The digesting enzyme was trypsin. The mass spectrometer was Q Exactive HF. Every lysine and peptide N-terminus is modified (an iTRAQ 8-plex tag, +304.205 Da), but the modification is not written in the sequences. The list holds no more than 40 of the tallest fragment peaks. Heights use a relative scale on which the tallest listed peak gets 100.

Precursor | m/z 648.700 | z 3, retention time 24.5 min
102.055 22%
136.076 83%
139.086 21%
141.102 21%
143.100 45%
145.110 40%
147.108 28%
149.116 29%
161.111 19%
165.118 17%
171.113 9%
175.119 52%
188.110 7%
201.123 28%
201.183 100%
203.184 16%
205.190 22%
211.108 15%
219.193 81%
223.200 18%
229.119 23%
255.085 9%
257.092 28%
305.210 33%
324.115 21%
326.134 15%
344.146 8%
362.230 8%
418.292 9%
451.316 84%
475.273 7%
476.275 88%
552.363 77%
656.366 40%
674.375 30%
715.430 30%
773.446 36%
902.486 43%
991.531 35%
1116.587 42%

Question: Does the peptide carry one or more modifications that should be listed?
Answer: No.

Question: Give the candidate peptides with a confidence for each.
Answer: GNPTVEVDLYTK
Assignment confidence: very strong

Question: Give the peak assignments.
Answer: imm E = 102.06 | imm Y = 136.08 | TV internal = 201.12 | VE-H2O internal = 211.11 | VE internal = 229.12 | intact tag = 305.21 | EVD-H2O internal = 326.13 | EVD internal = 344.15 | b1+ = 362.23 | y1+ = 451.32 | b2+ = 476.28 | y2+ = 552.36 | b4-H2O+ = 656.37 | b4+ = 674.38 | y3+ = 715.43 | b5+ = 773.45 | b6+ = 902.49 | b8+ = 1116.59

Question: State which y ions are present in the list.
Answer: y1, y2 and y3.

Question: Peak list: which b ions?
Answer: b1, b2, b4, b5, b6 and b8.

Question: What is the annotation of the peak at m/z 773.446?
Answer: m/z: 773.446 | Ion: b5+ | Description: the first 5 residues (GNPTV), charge 1+